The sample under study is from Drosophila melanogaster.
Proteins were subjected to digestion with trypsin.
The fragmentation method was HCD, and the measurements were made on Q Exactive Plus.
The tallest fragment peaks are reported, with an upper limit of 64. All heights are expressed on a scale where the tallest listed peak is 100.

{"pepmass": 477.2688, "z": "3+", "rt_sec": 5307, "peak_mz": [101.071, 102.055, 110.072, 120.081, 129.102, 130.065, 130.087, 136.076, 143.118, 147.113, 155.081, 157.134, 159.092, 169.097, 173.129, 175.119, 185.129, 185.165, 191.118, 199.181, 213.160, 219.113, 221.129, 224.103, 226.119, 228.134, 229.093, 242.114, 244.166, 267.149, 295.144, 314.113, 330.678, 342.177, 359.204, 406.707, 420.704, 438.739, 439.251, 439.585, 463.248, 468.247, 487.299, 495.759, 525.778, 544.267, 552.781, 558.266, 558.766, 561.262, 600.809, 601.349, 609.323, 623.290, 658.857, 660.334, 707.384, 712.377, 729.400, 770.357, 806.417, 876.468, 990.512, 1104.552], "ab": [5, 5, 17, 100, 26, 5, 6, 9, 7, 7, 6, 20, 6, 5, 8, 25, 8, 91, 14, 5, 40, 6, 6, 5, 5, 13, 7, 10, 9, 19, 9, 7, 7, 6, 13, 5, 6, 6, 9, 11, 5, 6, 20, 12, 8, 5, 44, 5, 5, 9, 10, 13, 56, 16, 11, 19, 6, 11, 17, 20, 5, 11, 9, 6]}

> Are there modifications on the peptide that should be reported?
No modifications to list.

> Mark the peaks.
101.071 = imm Q, 120.081 = imm F, 175.119 = y(1)+, 185.165 = a(2)+, 213.160 = b(2)+, 228.134 = internal IN, 229.093 = internal NN, 342.177 = internal INN, 438.739 = y(7)++, 487.299 = y(4)+, 495.759 = y(8)++, 544.267 = y(9)-NH3++, 552.781 = y(9)++, 600.809 = y(10)-NH3++, 609.323 = y(10)++, 658.857 = y(11)++, 712.377 = y(6)-NH3+, 729.400 = y(6)+, 876.468 = y(7)+, 990.512 = y(8)+, 1104.552 = y(9)+

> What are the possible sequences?
LVINNFQNPSKR
Estimated confidence: 99%
Other candidates: nothing close

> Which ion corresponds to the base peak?
m/z 120.081, ion imm F, the immonium ion of phenylalanine.

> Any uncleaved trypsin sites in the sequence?
Yes, 1: after K11.

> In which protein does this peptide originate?
Receptor mediated endocytosis 8, isoform A (Rme-8, A1Z7S0), residues 361 to 372; number of other genes with the same peptide: 1.